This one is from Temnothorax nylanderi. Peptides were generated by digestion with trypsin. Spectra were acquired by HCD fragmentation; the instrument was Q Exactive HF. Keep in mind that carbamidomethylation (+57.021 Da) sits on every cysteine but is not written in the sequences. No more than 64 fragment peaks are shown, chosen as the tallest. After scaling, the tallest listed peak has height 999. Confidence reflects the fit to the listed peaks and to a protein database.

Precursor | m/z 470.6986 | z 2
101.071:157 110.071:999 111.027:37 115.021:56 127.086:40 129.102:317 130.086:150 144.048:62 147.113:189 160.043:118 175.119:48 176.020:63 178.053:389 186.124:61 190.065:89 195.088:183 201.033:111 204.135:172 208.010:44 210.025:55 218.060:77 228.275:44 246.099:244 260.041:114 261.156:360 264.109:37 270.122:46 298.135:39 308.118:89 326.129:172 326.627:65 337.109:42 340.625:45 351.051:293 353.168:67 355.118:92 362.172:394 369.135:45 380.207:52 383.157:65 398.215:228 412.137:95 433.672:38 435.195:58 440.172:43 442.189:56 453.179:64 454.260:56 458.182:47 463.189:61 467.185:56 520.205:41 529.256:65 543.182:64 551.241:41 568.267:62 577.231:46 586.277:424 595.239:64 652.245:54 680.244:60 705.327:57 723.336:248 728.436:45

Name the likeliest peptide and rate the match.
DMVSSCGGK
Estimated confidence: very high
Other contenders: none in contention

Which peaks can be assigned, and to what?
261.16: y3, 129.10: y1-18, 246.10: y5-17^2, 147.11: y1, 204.14: y2, 130.09: y1-17, 186.12: y2-18, 680.24: b6, 652.25: a6, 577.23: y6-18, 520.21: b5

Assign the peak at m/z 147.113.
m/z 147.113, ion y1, the last residue (K), charge 1+.

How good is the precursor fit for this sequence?
Against the calculated m/z of 470.6968, the error is +3.9 ppm.

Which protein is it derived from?
Mediator of DNA damage checkpoint protein 1 (LOC112454605, A0A6J1PSA6, Temnothorax curvispinosus), residues 1810 to 1818; it is shared, with other genes numbering 1.